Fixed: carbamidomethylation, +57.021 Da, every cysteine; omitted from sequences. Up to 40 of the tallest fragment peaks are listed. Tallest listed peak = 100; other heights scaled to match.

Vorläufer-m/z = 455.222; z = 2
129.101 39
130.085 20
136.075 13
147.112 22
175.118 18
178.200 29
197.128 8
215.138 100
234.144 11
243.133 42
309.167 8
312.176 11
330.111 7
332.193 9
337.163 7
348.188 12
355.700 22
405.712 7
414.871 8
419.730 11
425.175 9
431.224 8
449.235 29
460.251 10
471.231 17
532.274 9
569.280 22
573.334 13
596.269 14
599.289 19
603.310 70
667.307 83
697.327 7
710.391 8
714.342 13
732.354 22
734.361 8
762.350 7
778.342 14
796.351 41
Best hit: LEAM(ox)TNSK
Chance of being right: 0.99
Mods: oxidation on M4
Calculated monoisotopic mass: 908.4273 Da
Share of listed intensity explained: 65%
From protein: Vinculin (VCL, P18206)
Protein positions: 374-381
Species: Homo sapiens
Observed mass: 908.429 Da
Order not fixed by the main ion series: none
Fragment annotation:
- y_1-H2O, 129.101
- y_1-NH3, 130.085
- y_1, 147.112
- a_2, 215.138
- y_2, 234.144
- b_2, 243.133
- y_3, 348.188
- y_4-H2O, 431.224
- y_4, 449.235
- y_5-CH4SO, 532.274
- y_5, 596.269
- y_6-CH4SO, 603.310
- y_6, 667.307
- y_7-CH4SO, 732.354
- y_7-H2O, 778.342
- y_7, 796.351

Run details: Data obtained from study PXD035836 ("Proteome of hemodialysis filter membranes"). The sample comes from Homo sapiens. Recorded for this sample: material: hemodialysis membrane eluate; clinical group: end stage renal disease; treatment: hemodialysis; extract: chaotropic buffer elution; method: Orbitrap Fusion Lumos. Protease: trypsin. For these spectra the fragmentation method was HCD.